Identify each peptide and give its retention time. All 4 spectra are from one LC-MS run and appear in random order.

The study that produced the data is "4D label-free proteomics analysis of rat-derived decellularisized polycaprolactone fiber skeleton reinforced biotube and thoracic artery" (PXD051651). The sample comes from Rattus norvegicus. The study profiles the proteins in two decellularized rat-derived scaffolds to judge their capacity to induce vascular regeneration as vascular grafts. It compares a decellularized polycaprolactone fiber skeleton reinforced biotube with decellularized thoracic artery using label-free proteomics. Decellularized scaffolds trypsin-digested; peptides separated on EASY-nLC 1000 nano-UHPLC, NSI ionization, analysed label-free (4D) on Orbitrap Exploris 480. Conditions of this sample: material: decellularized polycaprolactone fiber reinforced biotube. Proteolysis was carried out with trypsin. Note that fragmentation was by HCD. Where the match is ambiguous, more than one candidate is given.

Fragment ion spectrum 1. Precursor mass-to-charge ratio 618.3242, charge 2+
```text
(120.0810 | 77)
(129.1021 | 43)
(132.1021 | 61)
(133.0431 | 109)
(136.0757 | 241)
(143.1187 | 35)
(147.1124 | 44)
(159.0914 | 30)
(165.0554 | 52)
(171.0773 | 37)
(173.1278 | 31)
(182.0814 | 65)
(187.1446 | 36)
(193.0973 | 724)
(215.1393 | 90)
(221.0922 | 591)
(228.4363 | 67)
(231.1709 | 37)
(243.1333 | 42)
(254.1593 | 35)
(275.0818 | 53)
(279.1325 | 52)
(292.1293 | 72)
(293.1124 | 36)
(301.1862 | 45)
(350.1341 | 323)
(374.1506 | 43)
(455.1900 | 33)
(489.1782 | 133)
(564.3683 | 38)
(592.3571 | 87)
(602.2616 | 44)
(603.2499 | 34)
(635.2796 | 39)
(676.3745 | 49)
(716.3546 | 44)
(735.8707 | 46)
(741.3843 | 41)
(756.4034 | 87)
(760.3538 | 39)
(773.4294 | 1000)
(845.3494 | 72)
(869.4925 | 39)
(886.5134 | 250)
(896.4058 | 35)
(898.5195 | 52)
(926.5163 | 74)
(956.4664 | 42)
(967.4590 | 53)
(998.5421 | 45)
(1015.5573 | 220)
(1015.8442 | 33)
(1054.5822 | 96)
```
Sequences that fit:
* GYELPRPIQY (prob. 99%)
Fragment annotation:
m/z 136.0757: imm(Y)
m/z 182.0814: y1
m/z 193.0973: a2
m/z 215.1393: int EL-CO
m/z 221.0922: b2
m/z 243.1333: int EL
m/z 254.1593: int PR
m/z 292.1293: y2-H2O
m/z 293.1124: y2-NH3
m/z 350.1341: b3
m/z 592.3571: int PRPIQ
m/z 676.3745: y5
m/z 756.4034: y6-NH3
m/z 773.4294: y6
m/z 869.4925: y7-NH3
m/z 886.5134: y7
m/z 898.5195: a8
m/z 926.5163: b8
m/z 1015.5573: y8
tR = 58.0 min

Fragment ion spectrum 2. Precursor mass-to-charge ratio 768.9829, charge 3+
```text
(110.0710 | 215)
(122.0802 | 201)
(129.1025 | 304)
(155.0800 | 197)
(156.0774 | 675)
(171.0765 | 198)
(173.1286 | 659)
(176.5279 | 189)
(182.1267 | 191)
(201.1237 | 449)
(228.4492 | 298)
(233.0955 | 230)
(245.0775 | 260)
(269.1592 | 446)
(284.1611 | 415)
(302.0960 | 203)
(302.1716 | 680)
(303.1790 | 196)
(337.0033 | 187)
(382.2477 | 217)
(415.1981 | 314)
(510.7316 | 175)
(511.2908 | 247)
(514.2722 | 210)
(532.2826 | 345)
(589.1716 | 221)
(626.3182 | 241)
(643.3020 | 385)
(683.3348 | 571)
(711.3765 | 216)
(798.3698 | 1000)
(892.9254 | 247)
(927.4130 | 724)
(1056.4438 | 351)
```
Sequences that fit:
* SLTMVEDNDDEEEDGDELLH (prob. 99%)
Fragment annotation:
m/z 110.0710: imm(H)
m/z 156.0774: y1
m/z 173.1286: a2
m/z 201.1237: b2
m/z 233.0955: int TM
m/z 245.0775: int ED
m/z 269.1592: y2
m/z 284.1611: b3-H2O
m/z 302.1716: b3
m/z 382.2477: y3
m/z 415.1981: b4-H2O
m/z 511.2908: y4
m/z 514.2722: b5-H2O
m/z 532.2826: b5
m/z 626.3182: y5
m/z 683.3348: y6
m/z 798.3698: y7
m/z 927.4130: y8
m/z 1056.4438: y9
tR = 59.4 min

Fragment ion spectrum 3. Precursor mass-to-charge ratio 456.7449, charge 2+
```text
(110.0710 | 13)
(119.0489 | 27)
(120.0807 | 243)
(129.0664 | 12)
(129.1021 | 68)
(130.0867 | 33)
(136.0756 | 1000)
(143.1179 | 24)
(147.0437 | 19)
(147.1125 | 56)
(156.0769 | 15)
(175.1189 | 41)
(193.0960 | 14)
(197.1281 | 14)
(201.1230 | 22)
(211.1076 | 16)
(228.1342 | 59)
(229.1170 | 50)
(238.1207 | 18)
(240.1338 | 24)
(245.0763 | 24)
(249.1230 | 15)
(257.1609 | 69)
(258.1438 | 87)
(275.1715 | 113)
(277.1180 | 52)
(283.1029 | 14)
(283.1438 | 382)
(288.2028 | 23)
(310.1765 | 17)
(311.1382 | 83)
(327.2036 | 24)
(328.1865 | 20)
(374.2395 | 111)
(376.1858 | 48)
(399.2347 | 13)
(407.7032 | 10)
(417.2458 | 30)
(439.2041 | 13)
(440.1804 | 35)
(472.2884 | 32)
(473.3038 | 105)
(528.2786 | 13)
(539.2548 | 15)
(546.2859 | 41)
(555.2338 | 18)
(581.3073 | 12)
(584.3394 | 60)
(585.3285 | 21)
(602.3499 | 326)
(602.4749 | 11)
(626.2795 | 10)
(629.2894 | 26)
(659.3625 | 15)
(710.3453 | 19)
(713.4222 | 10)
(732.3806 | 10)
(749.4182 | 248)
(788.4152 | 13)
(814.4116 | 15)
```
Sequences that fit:
* YFEVVQK (prob. 99%)
Fragment annotation:
m/z 120.0807: imm(F)
m/z 129.1021: y1-H2O
m/z 130.0867: y1-NH3
m/z 136.0756: imm(Y)
m/z 147.1125: y1
m/z 201.1230: int EV-CO
m/z 211.1076: int EV-H2O
m/z 228.1342: int VQ
m/z 229.1170: int EV
m/z 249.1230: int FE-CO
m/z 257.1609: y2-H2O
m/z 258.1438: y2-NH3
m/z 275.1715: y2
m/z 277.1180: int FE
m/z 283.1438: a2
m/z 310.1765: int EVV-H2O
m/z 311.1382: b2
m/z 327.2036: int VVQ
m/z 328.1865: int EVV
m/z 374.2395: y3
m/z 376.1858: int FEV
m/z 440.1804: b3
m/z 473.3038: y4
m/z 539.2548: b4
m/z 584.3394: y5-H2O
m/z 585.3285: y5-NH3
m/z 602.3499: y5
m/z 749.4182: y6
tR = 24.4 min

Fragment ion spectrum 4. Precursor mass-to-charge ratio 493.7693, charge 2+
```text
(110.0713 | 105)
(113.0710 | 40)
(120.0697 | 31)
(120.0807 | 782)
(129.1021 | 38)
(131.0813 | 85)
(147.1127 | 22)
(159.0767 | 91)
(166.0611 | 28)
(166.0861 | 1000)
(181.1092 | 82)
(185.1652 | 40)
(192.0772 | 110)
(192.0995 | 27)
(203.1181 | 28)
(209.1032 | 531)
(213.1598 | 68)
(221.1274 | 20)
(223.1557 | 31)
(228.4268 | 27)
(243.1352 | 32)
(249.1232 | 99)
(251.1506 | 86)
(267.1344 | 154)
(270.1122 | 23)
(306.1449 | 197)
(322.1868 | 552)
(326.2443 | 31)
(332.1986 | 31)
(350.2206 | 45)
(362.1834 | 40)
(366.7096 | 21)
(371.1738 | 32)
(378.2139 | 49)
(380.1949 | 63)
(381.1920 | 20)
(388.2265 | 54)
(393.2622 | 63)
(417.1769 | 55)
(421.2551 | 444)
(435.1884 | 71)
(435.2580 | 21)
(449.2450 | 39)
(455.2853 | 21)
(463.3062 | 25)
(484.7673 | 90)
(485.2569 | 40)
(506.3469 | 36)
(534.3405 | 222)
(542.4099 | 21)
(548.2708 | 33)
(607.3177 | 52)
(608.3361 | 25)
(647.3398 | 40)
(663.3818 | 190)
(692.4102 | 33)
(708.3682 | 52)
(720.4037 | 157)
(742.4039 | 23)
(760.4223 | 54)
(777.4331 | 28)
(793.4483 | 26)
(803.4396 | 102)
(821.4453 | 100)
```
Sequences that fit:
* AHLVIEGTF (prob. 99%)
Fragment annotation:
m/z 110.0713: imm(H)
m/z 120.0807: imm(F)
m/z 131.0813: int GT-CO
m/z 159.0767: int GT
m/z 166.0861: y1
m/z 181.1092: a2
m/z 185.1652: int LV-CO
m/z 209.1032: b2
m/z 213.1598: int LV
m/z 223.1557: int HL-CO
m/z 243.1352: int IE
m/z 249.1232: y2-H2O
m/z 251.1506: int HL
m/z 267.1344: y2
m/z 306.1449: y3-H2O
m/z 322.1868: b3
m/z 326.2443: int LVI
m/z 332.1986: b6++
m/z 350.2206: int HLV
m/z 393.2622: a4
m/z 421.2551: b4
m/z 435.1884: y4-H2O
m/z 449.2450: y8-H2O++
m/z 455.2853: int LVIE
m/z 463.3062: int HLVI
m/z 484.7673: prec-H2O++
m/z 485.2569: prec-NH3++
m/z 506.3469: a5
m/z 534.3405: b5
m/z 548.2708: y5-H2O
m/z 647.3398: y6-H2O
m/z 663.3818: b6
m/z 692.4102: a7
m/z 720.4037: b7
m/z 760.4223: y7-H2O
m/z 803.4396: b8-H2O
m/z 821.4453: b8
tR = 56.0 min